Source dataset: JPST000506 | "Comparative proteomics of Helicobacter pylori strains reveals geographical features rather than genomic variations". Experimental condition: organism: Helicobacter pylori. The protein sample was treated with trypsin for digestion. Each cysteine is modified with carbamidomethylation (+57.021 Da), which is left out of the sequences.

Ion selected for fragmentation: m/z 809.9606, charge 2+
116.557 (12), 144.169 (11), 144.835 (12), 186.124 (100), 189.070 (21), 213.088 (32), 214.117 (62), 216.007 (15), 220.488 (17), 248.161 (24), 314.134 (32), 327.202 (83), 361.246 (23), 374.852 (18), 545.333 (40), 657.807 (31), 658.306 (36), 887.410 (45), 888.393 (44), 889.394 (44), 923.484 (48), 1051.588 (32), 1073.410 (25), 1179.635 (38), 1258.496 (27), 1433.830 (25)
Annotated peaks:
248.161 y2 +TK
361.246 y3 +I
545.333 y5 +PS
923.484 y9
1051.588 y10 +K
1179.635 y11 +Q
214.117 b2 +NV
327.202 b3 +L
186.124 a2
Likeliest peptide: NVLIQKSYGAPSITK (prob. 0.99)
Mods: none
Formula: C73H123N19O22
Calculated monoisotopic mass: 1617.9090 Da
Cleavages seen: 8 of 14
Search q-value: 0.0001
Protein match: Chaperonin GroEL (groEL, P42383)
Position in protein: 36-50
Protein's organism: Helicobacter pylori
Residues the ladder does not order: N1-V2, S7-A10, P11-S12, T14-K15